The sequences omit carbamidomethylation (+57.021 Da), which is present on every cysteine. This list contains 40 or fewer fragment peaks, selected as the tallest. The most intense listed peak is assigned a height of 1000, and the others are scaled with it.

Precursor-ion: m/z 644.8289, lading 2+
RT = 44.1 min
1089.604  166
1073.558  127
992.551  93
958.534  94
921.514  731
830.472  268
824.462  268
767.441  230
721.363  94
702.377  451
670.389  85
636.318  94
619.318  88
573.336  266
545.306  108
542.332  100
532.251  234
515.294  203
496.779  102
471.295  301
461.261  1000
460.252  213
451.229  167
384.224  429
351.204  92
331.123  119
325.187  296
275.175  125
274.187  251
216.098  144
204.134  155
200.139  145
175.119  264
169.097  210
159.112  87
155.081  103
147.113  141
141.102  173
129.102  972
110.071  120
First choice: TNDQKELGEVR
Assignment confidence: near certain, 99%
Other candidates: none
PTMs: none | Molecular formula: C52H89N17O21 | Calculated monoisotopic mass: 1287.6419 Da | Mass error: +1.0 ppm | Intensity explained: 25% | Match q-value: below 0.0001 | Protein match: Alpha-1,3-mannosyl-glycoprotein 2-beta-N-acetylglucosaminyltransferase (Mgat1, P27808) | Location: 377-387 | Protein's organism: Mus musculus | Measured neutral mass: 1287.643 Da
Labelled peaks: 175.119: y1 | 216.098: b2 | 274.187: y2 | 331.123: b3 | 460.252: y4 | 573.336: y5 | 636.318: p-NH3 2+ | 702.377: y6 | 830.472: y7 | 958.534: y8 | 1073.558: y9

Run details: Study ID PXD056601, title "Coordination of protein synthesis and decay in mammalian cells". The sample originates from Mus musculus. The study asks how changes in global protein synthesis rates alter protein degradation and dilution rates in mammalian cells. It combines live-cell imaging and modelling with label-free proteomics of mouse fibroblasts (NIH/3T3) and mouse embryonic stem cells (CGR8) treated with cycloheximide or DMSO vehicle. The sample was digested using trypsin. MS/MS on Orbitrap Exploris 480, fragmentation by HCD.